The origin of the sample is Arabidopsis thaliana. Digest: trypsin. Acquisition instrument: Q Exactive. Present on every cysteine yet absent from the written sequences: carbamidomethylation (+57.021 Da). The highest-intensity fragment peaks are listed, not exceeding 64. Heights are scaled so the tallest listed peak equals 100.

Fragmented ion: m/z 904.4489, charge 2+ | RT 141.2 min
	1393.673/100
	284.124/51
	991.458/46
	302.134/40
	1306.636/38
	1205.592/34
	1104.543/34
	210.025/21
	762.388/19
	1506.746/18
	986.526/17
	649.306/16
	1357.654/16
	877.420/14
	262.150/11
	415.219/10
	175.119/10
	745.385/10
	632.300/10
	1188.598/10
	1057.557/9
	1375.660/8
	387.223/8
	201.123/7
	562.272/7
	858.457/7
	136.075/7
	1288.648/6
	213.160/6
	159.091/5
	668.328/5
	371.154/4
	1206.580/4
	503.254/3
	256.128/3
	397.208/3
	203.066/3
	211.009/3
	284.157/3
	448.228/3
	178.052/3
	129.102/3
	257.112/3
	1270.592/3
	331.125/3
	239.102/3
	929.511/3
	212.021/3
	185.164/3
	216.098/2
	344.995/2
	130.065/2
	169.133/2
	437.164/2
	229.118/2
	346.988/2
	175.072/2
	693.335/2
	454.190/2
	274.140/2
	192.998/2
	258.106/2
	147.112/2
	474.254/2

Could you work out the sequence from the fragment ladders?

For the precursor at m/z 904.4489 in charge state 2+, the neutral mass is 1806.883 Da.

The y series goes from the C-terminus, and its starting value is water plus a proton (19.018):
y1 175.119: +156.101 = R
y2 262.150: +87.031 = S
y3 448.228: +186.078 = W
y4 562.272: +114.044 = N
y5 649.306: +87.034 = S
y6 762.388: +113.082 = L/I
y7 877.420: +115.032 = D
y8 991.458: +114.038 = N
y9 1104.543: +113.085 = L/I
y10 1205.592: +101.049 = T
y11 1306.636: +101.044 = T
y12 1393.673: +87.037 = S
y13 1506.746: +113.073 = L/I
Going from the last y ion to the whole peptide (MH+): 301.14 = a stretch of undetermined residues

We read the b series from the N-terminus, starting from a proton (1.007):
b2 203.066: +202.059 = a gap, perhaps A + M, or D + S
b3 302.134: +99.068 = V
b4 415.219: +113.085 = L/I

From these steps alone: (202.059 Da)VLSTTLNDLSNWSR. L is written for L/I.

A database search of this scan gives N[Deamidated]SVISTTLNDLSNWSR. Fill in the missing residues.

N[Deamidated]S accounts for the 202.059 gap (calc. 202.059).
Its calculated mass is 1806.875 Da, and the precursor gives 1806.883.

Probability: 98%
Fragment annotation:
| m/z | ion |
|---|---|
| 1393.67 | y12 |
| 284.12 | b3-H2O |
| 991.46 | y8 |
| 302.13 | b3 |
| 1306.64 | y11 |
| 1205.59 | y10 |
| 1104.54 | y9 |
| 762.39 | y6 |
| 1506.75 | y13 |
| 649.31 | y5 |
| 877.42 | y7 |
| 262.15 | y2 |
| 415.22 | b4 |
| 175.12 | y1 |
| 1375.66 | y12-H2O |
| 387.22 | a4 |
| 201.12 | internal IS |
| 562.27 | y4 |
| 213.16 | internal VI |
| 159.09 | imm(W) |
| 397.21 | b4-H2O |
| 203.07 | b2 |
| 448.23 | y3 |
| 185.16 | internal VI-CO |
| 229.12 | internal DL |
| 175.07 | a2 |
| 274.14 | a3 |